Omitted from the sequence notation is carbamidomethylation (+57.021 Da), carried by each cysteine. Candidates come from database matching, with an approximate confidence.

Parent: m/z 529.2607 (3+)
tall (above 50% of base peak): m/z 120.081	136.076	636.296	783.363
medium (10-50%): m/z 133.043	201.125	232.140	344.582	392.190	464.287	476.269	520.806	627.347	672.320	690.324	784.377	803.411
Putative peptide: RM(+15.99)DLASLFCMIGR, high
Modified residues: oxidation on M2 | Molecular formula: C66H112N20O19S3 | Precursor error: +1.8 ppm | Explained intensity: 66% | Backbone bonds with an ion: 5 of 12 | Protein match: Starch-binding domain-containing protein 1 (SMAX5B_015138, A0A2U9CJH7)
Labelled peaks:
y(2)+: 232.14
y(4)+: 476.27
y(5)+: 636.30
y(6)+: 783.36
y(6)++: 392.19
b(6)+: 690.32
b(7)+: 803.41
b(6)-H2O+: 672.32
internal-SL: 201.13
imm(F): 120.08
imm(C(cam)): 133.04

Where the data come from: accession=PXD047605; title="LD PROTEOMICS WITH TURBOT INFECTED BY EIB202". The sample analysed here came from Scophthalmus maximus. The sample: material: liver lipid droplets; time: 48 hours post-injection; treatment: PBS injection (control). The proteins underwent trypsin digestion. Mass spectrometer: Q Exactive HF. Fragmentation method: HCD.